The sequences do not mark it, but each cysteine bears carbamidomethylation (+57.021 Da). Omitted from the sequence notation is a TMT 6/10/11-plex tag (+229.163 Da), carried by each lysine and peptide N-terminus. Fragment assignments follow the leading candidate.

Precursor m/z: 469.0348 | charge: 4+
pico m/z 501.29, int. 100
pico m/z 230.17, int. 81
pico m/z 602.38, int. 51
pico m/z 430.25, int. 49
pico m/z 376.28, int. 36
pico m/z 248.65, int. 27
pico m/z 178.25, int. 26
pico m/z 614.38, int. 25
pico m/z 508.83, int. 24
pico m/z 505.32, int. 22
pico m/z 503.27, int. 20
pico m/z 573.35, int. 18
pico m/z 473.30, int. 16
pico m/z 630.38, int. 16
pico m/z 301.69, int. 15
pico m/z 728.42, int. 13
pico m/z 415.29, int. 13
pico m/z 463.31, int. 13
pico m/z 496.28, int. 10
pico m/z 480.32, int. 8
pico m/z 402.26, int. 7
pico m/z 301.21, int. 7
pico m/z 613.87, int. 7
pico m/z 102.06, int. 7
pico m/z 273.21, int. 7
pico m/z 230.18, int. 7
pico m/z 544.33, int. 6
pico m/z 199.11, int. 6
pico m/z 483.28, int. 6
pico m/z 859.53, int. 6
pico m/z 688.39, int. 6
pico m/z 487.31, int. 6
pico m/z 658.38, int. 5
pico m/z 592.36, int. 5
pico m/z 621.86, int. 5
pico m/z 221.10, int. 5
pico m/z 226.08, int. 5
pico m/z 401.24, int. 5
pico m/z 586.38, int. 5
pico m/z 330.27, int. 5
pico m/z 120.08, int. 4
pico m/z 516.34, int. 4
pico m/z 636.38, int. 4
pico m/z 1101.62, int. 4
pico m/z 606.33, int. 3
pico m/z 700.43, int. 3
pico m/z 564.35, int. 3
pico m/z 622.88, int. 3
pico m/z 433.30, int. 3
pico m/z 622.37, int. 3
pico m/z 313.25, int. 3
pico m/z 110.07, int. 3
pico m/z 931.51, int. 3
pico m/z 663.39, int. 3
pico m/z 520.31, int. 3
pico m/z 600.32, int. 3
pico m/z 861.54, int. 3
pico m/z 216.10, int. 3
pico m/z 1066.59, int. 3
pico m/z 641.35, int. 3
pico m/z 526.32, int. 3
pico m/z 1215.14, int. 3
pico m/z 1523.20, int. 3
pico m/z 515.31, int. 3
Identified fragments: y1 376.28, y2 505.32, y3 602.38, y3++ 301.69, y4++ 480.32, y5++ 508.83, y6++ 573.35, y7++ 630.38, b1 301.21, b2 430.25, b3 501.29, b4 614.38, b5 728.42, b8++ 636.38, y2-H2O 487.31, y6-H2O++ 564.35, y7-NH3++ 621.86, b3-H2O 483.28, a1 273.21, a2 402.26, a3 473.30, a4 586.38, a5 700.43, GK internal 415.29, EGK-H2O internal 526.32, EGK internal 544.33, NEGK internal 658.38, immonium E 102.06, intact tag 230.17
Peptide: AQ(+0.98)ALNEGKPEK
Match confidence: 99%
Chemical formula: C74[13C]12H144N17[15N]3O25 | Precursor mass error: +9.4 ppm | Intensity explained: 73% | Cleavages seen: 10 of 10 | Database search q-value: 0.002 | Protein: Elongation factor Ts (tsf, B8FRG4) | Residues: 129-139 | Protein's organism: Desulfitobacterium hafniense

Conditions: Species sampled: Desulfitobacterium hafniense DCB-2. Experimental condition: strain: DCB-2; material: cells; extract: OFF-Gel peptide fraction; fraction: 03. Protein digestion was performed with trypsin. Fragmentation was carried out by HCD, with Orbitrap Fusion Lumos as the instrument.